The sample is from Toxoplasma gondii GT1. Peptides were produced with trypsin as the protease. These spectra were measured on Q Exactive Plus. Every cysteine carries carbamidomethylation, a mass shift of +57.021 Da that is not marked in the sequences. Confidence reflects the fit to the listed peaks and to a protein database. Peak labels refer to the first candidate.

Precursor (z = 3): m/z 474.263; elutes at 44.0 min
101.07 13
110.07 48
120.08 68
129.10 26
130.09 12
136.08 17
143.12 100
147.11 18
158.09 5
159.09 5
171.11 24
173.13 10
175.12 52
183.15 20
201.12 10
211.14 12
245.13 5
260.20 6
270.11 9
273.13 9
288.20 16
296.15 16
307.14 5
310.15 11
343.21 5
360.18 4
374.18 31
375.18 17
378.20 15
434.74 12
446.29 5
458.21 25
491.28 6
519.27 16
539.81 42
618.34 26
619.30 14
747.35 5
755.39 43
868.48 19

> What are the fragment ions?
y1 (175.12), y2 (288.20), y4 (519.27), y5 (618.34), y6 (755.39), y6^2 (378.20), y7 (868.48), y7^2 (434.74), y8^2 (491.28), y9^2 (539.81), b2 (171.11), y1-NH3 (158.09), a2 (143.12), internal-PL-CO (183.15), internal-PL (211.14), internal-GDP (270.11), immonium H (110.07)

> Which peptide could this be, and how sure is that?
GLGDPLLHVCALR 99%

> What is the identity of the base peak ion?
You are looking at a2 at m/z 143.12, which corresponds to the first 2 residues (GL), charge 1+, minus CO.

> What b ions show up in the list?
b2.